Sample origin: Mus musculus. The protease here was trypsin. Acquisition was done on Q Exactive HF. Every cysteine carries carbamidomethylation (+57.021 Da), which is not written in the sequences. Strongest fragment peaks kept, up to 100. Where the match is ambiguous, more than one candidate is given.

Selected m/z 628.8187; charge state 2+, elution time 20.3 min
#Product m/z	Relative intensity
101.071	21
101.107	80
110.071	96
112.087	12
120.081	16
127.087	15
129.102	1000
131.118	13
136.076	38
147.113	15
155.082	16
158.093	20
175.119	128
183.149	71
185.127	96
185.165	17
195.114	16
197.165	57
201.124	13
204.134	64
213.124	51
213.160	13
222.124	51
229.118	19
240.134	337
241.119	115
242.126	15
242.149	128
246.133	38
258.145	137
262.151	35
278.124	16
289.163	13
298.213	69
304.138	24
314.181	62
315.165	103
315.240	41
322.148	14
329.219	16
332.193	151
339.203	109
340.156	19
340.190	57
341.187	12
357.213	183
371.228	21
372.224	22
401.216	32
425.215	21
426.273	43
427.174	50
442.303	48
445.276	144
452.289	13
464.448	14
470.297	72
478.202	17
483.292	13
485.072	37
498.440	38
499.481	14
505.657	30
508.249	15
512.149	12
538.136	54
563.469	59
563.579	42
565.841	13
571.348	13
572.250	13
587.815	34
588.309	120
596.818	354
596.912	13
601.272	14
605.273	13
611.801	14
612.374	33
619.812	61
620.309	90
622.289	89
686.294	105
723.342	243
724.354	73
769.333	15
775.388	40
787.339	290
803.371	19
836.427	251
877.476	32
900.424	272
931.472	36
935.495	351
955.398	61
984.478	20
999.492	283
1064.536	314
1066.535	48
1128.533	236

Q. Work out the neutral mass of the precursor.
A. 1255.623 Da. Working: subtract the proton mass 1.00728 from the m/z, then multiply by 2.

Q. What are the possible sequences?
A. KEVLTNM[+15.9949]YSR
Confidence: 99%

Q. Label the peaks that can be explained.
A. y1 175.12, y2 262.15, y3 425.22, y4 572.25, y5 686.29, y6 787.34, y7 900.42, y8 999.49, y9 1128.53, b2 258.15, b3 357.21, b4 470.30, b5 571.35, y1-NH3 158.09, y4-CH4SO 508.25, y6-CH4SO 723.34, y6-H2O 769.33, y7-CH4SO 836.43, y8-CH4SO 935.50, y9-CH4SO 1064.54, b2-H2O 240.13, b2-NH3 241.12, b3-H2O 339.20, b3-NH3 340.19, b4-H2O 452.29, a1 101.11, a3 329.22, a4 442.30, prec-CH4SO^2 596.82, prec-H2O^2 619.81, prec-NH3^2 620.31, immonium R-NH3 112.09, immonium Y 136.08

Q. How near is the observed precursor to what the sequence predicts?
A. -0.2 ppm, based on a calculated m/z of 628.8188.

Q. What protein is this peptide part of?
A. DIS3-like exonuclease 2 (Dis3l2, Q8CI75), residues 656 to 665.

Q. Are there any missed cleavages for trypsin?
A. 1, on the C-terminal side of K1.

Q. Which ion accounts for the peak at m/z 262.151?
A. Identity of m/z 262.151: y2 - the last 2 residues (SR), charge 1+.